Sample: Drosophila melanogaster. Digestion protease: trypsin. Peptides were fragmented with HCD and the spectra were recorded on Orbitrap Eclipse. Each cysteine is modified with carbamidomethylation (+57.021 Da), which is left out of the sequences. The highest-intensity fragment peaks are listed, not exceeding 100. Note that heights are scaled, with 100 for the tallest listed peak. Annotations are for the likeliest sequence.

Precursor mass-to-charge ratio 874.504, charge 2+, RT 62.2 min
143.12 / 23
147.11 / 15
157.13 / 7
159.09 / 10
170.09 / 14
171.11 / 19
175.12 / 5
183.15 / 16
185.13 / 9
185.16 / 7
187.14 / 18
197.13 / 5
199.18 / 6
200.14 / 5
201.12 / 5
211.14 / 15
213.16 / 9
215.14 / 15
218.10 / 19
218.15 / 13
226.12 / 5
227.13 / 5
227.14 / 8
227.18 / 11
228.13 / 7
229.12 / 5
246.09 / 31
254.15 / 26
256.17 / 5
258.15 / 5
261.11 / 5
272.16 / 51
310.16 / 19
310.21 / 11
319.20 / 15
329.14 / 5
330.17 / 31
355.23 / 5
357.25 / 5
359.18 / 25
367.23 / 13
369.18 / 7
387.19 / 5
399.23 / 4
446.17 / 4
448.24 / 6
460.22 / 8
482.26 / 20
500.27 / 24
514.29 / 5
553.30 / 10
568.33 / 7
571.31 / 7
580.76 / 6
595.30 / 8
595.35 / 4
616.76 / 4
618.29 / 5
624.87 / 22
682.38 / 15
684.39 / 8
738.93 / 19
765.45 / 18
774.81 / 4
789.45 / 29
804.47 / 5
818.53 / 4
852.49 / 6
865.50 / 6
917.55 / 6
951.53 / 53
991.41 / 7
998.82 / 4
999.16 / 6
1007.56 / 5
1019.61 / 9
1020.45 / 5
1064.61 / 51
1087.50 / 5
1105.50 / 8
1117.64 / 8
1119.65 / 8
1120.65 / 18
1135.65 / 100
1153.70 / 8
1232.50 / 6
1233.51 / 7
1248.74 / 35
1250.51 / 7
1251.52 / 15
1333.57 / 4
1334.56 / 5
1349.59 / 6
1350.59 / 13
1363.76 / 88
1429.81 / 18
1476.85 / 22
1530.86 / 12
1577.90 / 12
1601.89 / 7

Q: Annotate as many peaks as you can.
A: 1135.65 = y9, 1363.76 = y11, 951.53 = y7, 1064.61 = y8, 272.16 = b3, 1248.74 = y10, 330.17 = int. TID, 789.45 = y13++, 254.15 = b3-H2O, 500.27 = b5, 143.12 = a2, 1476.85 = y12, 624.87 = y10++, 482.26 = b5-H2O, 738.93 = y12++, 171.11 = b2, 187.14 = int. IT-CO, 765.45 = y6, 1429.81 = b12, 319.20 = y3, 682.38 = y11++, 215.14 = int. IT, 147.11 = y1, 218.15 = y2, 367.23 = b4-H2O, 1530.86 = b13, 1577.90 = y13, 159.09 = immonium W, 185.13 = int. IA, 684.39 = b7, 595.30 = y5, 1117.64 = y9-H2O, 1153.70 = b10, 1601.89 = b14, 157.13 = int. IA-CO, 568.33 = y9++, 865.50 = p-H2O++, 448.24 = y4, 201.12 = y2-NH3, 229.12 = int. ID, 200.14 = y2-H2O, 197.13 = int. IT-H2O, 595.35 = b6-H2O

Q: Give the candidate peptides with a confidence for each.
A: GITIDIALWK(me3)FETAK
Confidence: 0.90

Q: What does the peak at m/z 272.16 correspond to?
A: At m/z 272.16: b3, corresponding to the first 3 residues (GIT), charge 1+.

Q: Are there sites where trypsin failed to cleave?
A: Zero missed sites.

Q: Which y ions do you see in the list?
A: y1, y2, y3, y4, y5, y6, y7, y8, y9, y10, y11, y12 and y13.